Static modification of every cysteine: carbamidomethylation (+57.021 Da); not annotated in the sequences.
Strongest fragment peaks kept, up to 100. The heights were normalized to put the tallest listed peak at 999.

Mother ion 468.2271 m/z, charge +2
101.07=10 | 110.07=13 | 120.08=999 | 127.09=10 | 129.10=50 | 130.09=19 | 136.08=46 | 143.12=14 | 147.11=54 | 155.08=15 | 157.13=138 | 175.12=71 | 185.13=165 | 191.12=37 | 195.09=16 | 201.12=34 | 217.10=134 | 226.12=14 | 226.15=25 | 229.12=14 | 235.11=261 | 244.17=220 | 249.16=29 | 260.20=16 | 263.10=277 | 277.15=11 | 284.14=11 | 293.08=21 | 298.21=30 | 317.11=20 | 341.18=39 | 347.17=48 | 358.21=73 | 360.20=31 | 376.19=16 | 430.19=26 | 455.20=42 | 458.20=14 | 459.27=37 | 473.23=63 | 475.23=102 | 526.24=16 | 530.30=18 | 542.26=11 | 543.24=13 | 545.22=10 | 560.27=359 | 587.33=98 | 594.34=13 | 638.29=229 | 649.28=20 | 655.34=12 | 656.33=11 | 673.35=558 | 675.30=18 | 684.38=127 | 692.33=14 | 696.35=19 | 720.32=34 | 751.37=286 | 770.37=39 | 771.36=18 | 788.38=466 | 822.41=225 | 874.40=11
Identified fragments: imm(F) = 120.08; y1-H2O = 129.10; y1-NH3 = 130.09; y1 = 147.11; int LS = 201.12; y2-H2O = 226.15; int DL = 229.12; a2 = 235.11; y2 = 244.17; b2 = 263.10; int SDN = 317.11; y3-NH3 = 341.18; y3 = 358.21; b3 = 376.19; int LSDN = 430.19; y4 = 473.23; y5-H2O = 542.26; y5-NH3 = 543.24; y5 = 560.27; y6-H2O = 655.34; y6-NH3 = 656.33; y6 = 673.35; y7-H2O = 770.37; y7 = 788.38
Proposed sequence: FDLSDNPK, high, 99%
Modifications: none
Bond coverage: 7 of 7
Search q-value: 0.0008
Measured neutral mass: 934.440 Da

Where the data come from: The sample was sourced from Nicotiana benthamiana. Experimental condition: material: leaf nuclear fractions and isolated Cajal bodies; extract: fluorescence-activated sorted nuclei and particles, crosslink reversed; method: label-free, Orbitrap Exploris 480, top20 HCD; pooled peak list. The proteins had been digested by trypsin. Charge deconvolution was applied to those fragments whose charge was readable.